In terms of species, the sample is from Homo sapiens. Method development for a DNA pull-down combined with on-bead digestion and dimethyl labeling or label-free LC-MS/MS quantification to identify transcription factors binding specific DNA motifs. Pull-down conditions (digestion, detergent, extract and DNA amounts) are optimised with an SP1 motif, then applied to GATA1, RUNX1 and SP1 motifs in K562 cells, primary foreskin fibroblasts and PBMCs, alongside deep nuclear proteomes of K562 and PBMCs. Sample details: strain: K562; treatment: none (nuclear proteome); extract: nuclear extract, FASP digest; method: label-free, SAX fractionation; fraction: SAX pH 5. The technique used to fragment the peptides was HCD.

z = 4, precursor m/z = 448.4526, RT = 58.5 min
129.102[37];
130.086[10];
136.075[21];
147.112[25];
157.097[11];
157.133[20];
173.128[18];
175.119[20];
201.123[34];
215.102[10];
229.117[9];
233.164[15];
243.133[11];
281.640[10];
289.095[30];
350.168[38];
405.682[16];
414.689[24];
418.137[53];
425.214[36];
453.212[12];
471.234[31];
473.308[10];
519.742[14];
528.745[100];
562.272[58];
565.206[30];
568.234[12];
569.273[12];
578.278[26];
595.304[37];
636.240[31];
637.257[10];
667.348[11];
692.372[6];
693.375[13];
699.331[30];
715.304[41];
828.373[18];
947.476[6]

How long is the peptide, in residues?
It contains 14 residues.

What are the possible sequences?
C(cam)QEFAVDLEHHSYR
Confidence: firm, 99%

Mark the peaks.
175.119 is y1, 425.214 is y3, 562.272 is y4, 281.640 is y4++, 699.331 is y5, 350.168 is y5++, 828.373 is y6, 414.689 is y6++, 471.234 is y7++, 528.745 is y8++, 578.278 is y9++, 289.095 is b2, 418.137 is b3, 565.206 is b4, 636.240 is b5, 405.682 is y6-H2O++, 519.742 is y8-H2O++, 569.273 is y9-H2O++, 201.123 is int(DL-CO), 215.102 is int(VD), 229.117 is int(DL), 243.133 is int(LE), 136.075 is imm. Y

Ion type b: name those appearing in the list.
b2, b3, b4 and b5.

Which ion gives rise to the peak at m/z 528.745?
The signal at m/z 528.745 is annotated y8++: the last 8 residues (DLEHHSYR), charge 2+.

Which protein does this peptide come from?
Exosome complex component 10 (EXOSC10, Q01780), residues 307 to 320.

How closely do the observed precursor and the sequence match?
Calculated m/z: 448.4533; error: -1.6 ppm.